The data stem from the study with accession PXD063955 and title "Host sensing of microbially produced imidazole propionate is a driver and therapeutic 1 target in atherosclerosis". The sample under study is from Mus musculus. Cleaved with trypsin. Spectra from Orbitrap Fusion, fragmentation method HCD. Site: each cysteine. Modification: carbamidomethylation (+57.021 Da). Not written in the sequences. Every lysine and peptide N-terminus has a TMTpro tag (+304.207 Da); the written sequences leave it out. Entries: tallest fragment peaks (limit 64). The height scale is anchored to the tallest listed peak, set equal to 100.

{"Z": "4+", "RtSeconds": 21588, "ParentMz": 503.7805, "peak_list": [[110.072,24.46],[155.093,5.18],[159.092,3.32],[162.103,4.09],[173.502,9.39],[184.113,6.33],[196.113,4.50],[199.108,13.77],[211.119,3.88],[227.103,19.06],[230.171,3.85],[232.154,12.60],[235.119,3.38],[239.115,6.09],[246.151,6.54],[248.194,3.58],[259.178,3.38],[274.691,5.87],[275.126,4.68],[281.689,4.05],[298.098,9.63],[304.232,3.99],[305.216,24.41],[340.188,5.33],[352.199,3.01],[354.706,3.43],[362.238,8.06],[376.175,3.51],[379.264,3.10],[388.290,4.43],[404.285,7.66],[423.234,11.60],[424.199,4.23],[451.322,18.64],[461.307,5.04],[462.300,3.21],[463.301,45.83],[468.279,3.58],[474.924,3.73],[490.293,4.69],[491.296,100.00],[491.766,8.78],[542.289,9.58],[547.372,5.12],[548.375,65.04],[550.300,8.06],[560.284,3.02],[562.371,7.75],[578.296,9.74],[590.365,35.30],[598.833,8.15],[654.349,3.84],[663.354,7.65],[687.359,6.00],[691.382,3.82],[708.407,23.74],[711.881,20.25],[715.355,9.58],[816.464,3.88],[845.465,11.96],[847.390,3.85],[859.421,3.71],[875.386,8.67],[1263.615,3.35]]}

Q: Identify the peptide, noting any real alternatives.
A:
1) WVPEITHHCPK | 0.99

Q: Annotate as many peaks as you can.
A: 491.296 b1 | 548.375 y2 | 463.301 a1 | 590.365 b2 | 110.072 immonium H | 305.216 cleaved tag | 708.407 y3 | 711.881 y9(2+) | 227.103 internal-PE | 451.322 y1 | 199.108 internal-PE-CO | 845.465 y4 | 423.234 y4(2+) | 578.296 internal-PEITH | 298.098 internal-HC | 715.355 internal-PEITHH | 542.289 y6(2+) | 491.766 y5(2+) | 598.833 y7(2+) | 562.371 a2 | 663.354 y8(2+) | 239.115 internal-TH | 274.691 y2(2+) | 340.188 internal-PEI | 275.126 internal-HH | 816.464 b4 | 211.119 internal-TH-CO | 654.349 y8-H2O(2+) | 691.382 y3-NH3 | 474.924 y9(3+) | 376.175 internal-THH | 354.706 y3(2+) | 159.092 immonium W | 352.199 internal-ITH

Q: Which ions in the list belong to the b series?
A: b1, b2 and b4.

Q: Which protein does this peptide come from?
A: Cell division control protein 42 homolog (Cdc42, P60766), residues 97 to 107.

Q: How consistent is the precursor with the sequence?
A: Against the calculated m/z of 503.7812, the error is -1.5 ppm.

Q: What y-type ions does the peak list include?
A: y1, y2, y3, y4, y5, y6, y7, y8 and y9.